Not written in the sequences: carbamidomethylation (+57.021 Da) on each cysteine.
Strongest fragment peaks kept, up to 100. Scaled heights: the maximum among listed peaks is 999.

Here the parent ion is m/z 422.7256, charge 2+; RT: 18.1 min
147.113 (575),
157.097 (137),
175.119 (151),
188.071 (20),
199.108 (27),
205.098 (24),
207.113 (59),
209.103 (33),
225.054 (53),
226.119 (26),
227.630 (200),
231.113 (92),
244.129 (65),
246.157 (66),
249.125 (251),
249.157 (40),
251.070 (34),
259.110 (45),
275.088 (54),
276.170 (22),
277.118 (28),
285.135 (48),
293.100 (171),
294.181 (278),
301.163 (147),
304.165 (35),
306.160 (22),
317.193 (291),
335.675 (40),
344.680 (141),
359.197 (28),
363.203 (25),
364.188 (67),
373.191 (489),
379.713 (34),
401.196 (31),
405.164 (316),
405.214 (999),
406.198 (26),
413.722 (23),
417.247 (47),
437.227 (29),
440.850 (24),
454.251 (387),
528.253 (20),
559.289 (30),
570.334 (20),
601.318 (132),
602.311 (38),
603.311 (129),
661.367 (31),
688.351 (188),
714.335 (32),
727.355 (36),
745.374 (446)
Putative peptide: VGSFHAAR (0.99)
Formula: C37H57N13O10
Bonds covered: 7 of 7
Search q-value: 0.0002
Protein match: Vitamin K-dependent protein S (Pros1, Q08761)
Protein positions: 94-101
Species: Mus musculus
Observed mass: 843.437 Da
Peak annotations: 157.097 = b2; 175.119 = y1; 209.103 = HA internal; 226.119 = b3-H2O; 227.630 = y4++; 244.129 = b3; 246.157 = y2; 285.135 = FH internal; 301.163 = y5++; 317.193 = y3; 344.680 = y6++; 364.188 = y7-H2O++; 373.191 = y7++; 413.722 = precursor-H2O++; 437.227 = y4-NH3; 454.251 = y4; 528.253 = b5; 601.318 = y5; 688.351 = y6; 727.355 = y7-H2O; 745.374 = y7

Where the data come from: The biological source of the sample is Mus musculus. Recorded for this sample: genotype: wild type; material: platelet releasate; treatment: thrombin 0.5 U/ml; time: 5 min; sex: male. Protease used: trypsin. Fragmentation: HCD; instrument: Q Exactive HF.